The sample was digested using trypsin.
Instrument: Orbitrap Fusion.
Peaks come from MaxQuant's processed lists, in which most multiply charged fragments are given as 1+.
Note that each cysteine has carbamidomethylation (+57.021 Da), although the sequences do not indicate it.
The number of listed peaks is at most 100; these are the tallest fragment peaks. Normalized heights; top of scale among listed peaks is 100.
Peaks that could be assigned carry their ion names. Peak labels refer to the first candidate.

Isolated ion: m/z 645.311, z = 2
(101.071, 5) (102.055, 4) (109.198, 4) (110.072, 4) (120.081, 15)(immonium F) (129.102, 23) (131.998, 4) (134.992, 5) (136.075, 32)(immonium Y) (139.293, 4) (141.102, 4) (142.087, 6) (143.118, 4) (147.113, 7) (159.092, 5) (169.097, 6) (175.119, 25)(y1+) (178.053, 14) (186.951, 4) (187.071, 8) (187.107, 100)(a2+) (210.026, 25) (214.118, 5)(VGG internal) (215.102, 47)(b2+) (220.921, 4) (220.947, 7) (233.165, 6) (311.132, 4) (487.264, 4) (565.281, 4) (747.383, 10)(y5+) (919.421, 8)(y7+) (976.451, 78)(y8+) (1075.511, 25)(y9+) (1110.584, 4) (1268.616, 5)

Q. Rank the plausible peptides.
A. DVVGGDFYVYR
P(correct): 0.99

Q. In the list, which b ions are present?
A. b2.

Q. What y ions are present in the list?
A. y1, y5, y7, y8 and y9.

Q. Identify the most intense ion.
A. That peak, m/z 187.107, is a2+: the first 2 residues (DV), charge 1+, minus CO.

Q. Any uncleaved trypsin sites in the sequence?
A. None.